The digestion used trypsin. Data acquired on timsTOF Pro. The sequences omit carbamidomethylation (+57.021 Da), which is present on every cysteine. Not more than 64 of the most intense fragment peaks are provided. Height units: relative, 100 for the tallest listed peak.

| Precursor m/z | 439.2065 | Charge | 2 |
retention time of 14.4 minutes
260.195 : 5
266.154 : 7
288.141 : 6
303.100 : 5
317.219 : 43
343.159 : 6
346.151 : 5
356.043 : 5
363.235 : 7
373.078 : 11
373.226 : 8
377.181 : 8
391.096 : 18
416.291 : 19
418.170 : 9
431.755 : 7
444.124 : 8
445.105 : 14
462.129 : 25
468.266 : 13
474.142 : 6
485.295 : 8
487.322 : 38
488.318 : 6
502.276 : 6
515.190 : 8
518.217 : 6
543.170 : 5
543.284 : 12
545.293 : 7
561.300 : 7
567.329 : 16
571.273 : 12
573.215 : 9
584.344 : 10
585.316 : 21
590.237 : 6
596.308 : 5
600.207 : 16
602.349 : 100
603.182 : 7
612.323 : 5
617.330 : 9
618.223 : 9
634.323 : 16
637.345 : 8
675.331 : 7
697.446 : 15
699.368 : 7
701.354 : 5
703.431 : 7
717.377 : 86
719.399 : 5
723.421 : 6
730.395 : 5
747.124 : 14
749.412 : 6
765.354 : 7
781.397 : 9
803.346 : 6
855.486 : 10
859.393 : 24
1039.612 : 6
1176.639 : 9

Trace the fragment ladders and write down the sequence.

Precursor m/z 439.2065 at 2+ works out to 876.398 Da neutral mass.

y ions, from the C-terminus, starting at water plus a proton (19.018):
y2 260.195: +241.177 = a gap that fits K + L/I (order open)
y3 317.219: +57.024 = G
y4 416.291: +99.072 = V
y5 487.322: +71.031 = A
y6 602.349: +115.027 = D
y7 717.377: +115.028 = D
Remainder from the last y ion to MH+: 160.03 = C(+57.02)

b-ion ladder, read starting at the N-terminus, from a single proton (1.007):
b(n) 391.096: +390.089 = a stretch of undetermined residues
b(n) 462.129: +71.033 = A
b(n) 618.223: +156.094 = a gap that fits R, or G + V (order open)
(MH+ - H2O) less the final b ion: 241.17 = a gap that fits K + L/I (order open)

Combined: CDDAVG(241.177 Da). These steps give only the mass of each gap.

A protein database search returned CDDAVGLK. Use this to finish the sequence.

241.177: LK, 241.179 by calculation
The peptide's calculated mass is 876.401 Da.

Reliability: 99%
Labelled peaks: 602.349 y6; 717.377 y7; 317.219 y3; 487.322 y5; 462.129 b4; 585.316 y6-17; 416.291 y4; 391.096 b3; 600.207 b6-18; 373.078 b3-18; 584.344 y6-18; 618.223 b6; 444.124 b4-18; 699.368 y7-18; 343.159 int DAVG; 260.195 y2